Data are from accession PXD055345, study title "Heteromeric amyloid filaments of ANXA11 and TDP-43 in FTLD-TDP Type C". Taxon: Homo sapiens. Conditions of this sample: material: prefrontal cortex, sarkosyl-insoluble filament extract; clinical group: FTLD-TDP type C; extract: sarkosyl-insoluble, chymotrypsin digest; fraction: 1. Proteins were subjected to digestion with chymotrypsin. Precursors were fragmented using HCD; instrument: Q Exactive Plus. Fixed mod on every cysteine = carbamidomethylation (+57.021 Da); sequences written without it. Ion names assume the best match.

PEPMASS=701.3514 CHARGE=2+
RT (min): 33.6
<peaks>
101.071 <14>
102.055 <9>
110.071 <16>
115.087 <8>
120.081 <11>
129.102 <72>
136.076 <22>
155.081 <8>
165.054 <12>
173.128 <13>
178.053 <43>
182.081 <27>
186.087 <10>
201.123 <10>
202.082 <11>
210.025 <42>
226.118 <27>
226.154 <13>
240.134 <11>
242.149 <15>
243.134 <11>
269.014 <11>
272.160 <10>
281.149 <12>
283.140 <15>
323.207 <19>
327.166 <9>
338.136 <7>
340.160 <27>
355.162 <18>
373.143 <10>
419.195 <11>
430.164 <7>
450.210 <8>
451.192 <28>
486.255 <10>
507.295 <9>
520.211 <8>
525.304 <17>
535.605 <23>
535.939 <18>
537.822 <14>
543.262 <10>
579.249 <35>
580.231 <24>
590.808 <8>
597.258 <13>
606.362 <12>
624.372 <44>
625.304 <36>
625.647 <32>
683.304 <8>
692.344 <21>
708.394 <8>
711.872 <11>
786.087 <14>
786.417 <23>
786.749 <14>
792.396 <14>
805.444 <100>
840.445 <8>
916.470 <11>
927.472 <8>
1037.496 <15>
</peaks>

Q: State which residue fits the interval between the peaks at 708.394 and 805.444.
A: For a gap of 97.050, the match is proline (P), with residue mass 97.053.

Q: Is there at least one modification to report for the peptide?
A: No modifications to list.

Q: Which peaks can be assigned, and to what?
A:
182.081: y1
281.149: y2
708.394: y6
805.444: y7
186.087: b2
340.160: b4
597.258: b6
916.470: y8-H2O
450.210: b5-H2O
451.192: b5-NH3
579.249: b6-H2O
580.231: b6-NH3
101.071: a1
692.344: p-H2O²⁺
283.140: int GPQ
323.207: int PPK
355.162: int PQE
525.304: int PPKTT
624.372: int PPKTTV
102.055: immonium E
136.076: immonium Y

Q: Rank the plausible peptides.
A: {"QGGPQEPPKTTVY": "99%"}